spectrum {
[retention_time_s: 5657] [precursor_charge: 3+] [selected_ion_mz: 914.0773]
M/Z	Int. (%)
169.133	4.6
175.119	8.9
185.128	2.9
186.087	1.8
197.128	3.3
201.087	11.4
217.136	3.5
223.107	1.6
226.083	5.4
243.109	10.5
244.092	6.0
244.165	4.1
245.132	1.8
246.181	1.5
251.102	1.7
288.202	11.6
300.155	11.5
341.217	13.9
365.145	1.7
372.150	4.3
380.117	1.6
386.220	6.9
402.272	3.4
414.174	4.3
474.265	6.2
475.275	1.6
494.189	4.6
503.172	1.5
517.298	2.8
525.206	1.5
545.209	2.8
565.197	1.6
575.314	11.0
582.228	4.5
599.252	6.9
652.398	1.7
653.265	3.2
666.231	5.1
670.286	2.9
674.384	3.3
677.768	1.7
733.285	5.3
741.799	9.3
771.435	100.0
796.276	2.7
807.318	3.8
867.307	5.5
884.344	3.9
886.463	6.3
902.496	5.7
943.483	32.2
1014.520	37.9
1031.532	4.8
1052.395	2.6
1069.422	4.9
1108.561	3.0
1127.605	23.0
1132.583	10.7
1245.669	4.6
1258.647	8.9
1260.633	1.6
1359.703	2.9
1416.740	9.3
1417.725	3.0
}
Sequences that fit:
#1 YSNEGDFAGQGNNQMLAGDPVTGEIR, probability 0.99
Modifications: none; Molecular formula: C114H174N34O43S; Precursor error: -3.4 ppm; Share of listed intensity explained: 72%; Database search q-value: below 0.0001; From protein: Twin-arginine translocation pathway signal sequence domain protein (SPO1860, Q5LSA8); Position in protein: 540-565; Residues the ladder does not order: Y1-S2, G5-D6, F7-A8, G9-Q10, G11-Q14, G23-E24
What each peak is:
169.133  int(PV-CO)
175.119  y(1)
185.128  int(LA)
186.087  int(GQ)
197.128  int(PV)
217.136  int(ML-CO)
223.107  a(2)
226.083  int(NE-H2O)
243.109  int(NQ)
244.092  int(NE)
245.132  int(ML)
251.102  b(2)
288.202  y(2)
300.155  int(GEI)
365.145  b(3)
386.220  y(7)^2
414.174  int(QGNN)
474.265  y(4)
494.189  b(4)
575.314  y(5)
666.231  b(6)
674.384  y(6)
771.435  y(7)
796.276  b(7)-NH3
867.307  b(8)-NH3
884.344  b(8)
886.463  y(8)
943.483  y(9)
1014.520  y(10)
1052.395  b(10)-NH3
1069.422  b(10)
1127.605  y(11)
1258.647  y(12)

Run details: Species listed for the study: Alteromonas macleodii and Ruegeria pomeroyi DSS-3. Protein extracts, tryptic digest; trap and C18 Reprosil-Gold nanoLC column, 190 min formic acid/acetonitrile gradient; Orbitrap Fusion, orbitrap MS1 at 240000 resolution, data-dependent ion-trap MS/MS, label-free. The sample: strain: DSS-3; material: cells; medium: acetate. Cleaved with trypsin. Tandem mass spectra were obtained on Orbitrap Fusion.